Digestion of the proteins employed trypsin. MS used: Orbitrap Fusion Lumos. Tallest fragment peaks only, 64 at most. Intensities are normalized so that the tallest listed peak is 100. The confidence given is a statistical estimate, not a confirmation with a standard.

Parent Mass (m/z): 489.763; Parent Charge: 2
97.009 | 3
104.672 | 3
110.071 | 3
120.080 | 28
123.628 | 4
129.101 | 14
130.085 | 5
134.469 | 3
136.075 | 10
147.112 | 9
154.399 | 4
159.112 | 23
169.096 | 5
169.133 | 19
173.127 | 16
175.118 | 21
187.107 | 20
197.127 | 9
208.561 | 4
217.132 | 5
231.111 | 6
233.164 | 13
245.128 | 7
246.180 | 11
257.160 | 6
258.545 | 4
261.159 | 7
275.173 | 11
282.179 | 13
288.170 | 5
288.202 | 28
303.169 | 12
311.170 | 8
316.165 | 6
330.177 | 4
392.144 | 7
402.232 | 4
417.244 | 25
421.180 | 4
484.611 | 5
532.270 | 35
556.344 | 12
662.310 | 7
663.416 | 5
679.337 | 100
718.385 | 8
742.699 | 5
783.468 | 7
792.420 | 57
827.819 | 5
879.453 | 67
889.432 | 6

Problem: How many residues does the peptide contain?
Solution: It contains 8 residues.

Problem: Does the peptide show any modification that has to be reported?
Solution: The answer is no.

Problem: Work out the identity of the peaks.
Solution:
ion	m/z
y1	175.118
y2	288.202
y3	417.244
y4	532.270
y5	679.337
y6	792.420
y7	879.453
b2	187.107
y5-NH3	662.310
b2-H2O	169.096
b3-H2O	282.179
a2	159.112
internal IF-CO	233.164
internal IF	261.159
internal FDE	392.144
immonium F	120.080

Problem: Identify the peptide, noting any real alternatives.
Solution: VSIFDEIR - 99%